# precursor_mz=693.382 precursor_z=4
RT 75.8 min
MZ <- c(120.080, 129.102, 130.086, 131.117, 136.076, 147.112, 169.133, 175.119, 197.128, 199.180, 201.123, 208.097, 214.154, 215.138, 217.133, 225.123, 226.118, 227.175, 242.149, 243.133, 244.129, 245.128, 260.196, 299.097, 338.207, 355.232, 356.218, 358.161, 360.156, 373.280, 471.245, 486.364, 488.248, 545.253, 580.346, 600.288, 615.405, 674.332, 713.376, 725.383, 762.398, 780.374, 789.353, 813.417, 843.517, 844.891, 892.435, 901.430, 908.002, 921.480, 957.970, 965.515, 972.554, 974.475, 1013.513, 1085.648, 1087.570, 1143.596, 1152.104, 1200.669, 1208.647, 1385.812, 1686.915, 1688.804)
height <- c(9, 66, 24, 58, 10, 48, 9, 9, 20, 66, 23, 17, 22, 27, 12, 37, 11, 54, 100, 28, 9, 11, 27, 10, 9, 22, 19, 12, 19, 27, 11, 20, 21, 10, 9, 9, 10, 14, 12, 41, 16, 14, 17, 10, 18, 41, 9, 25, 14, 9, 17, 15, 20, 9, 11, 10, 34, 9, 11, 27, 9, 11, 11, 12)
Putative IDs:
1. LQLLEPFDKWDGKDLEDLQ[Deamidated]ILIK (prob. 99%)
Mods: deamidation on Q19
Elemental formula: C129H204N28O39
Theoretical neutral mass: 2769.4840 Da
Backbone bonds with an ion: 16 of 22
From protein: Aconitate hydratase, mitochondrial (ACO2, Q99798)
Protein positions: 565-587
Taxon: Homo sapiens
Order not shown by the fragments: L1-Q2, P6-F7, W10-K13, D17-L18
Peak assignments:
y(1) 147.112
y(2) 260.196
y(3) 373.280
y(4) 486.364
y(5) 615.405
y(7) 843.517
y(8) 972.554
y(9) 1085.648
y(10) 1200.669
y(14) 1686.915
y(15)++ 908.002
y(16)++ 965.515
y(18)++ 1087.570
y(18)+++ 725.383
y(19)++ 1152.104
y(20)++ 1208.647
b(2) 242.149
b(3) 355.232
y(1)-H2O 129.102
y(1)-NH3 130.086
y(19)-NH3++ 1143.596
b(2)-NH3 225.123
b(3)-NH3 338.207
a(2) 214.154
internal LL-CO 199.180
internal LE-CO 215.138
internal PF-CO 217.133
internal LL 227.175
internal LE 243.133
internal DK 244.129
internal PF 245.128
internal LLE 356.218
internal DLE 358.161
internal PFD 360.156
internal LEDL 471.245
internal PFDK 488.248
internal PFDKW 674.332
internal PFDKWD 789.353
immonium F 120.080

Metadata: This one is from Homo sapiens. Sample conditions: clinical group: histologically normal; time: fetal; material: heart; extract: basic reversed-phase peptide fractionation; method: basic reversed-phase fractionation, LTQ Orbitrap Elite; fraction: 23. Protein digestion was performed with trypsin. Spectra were acquired by HCD fragmentation.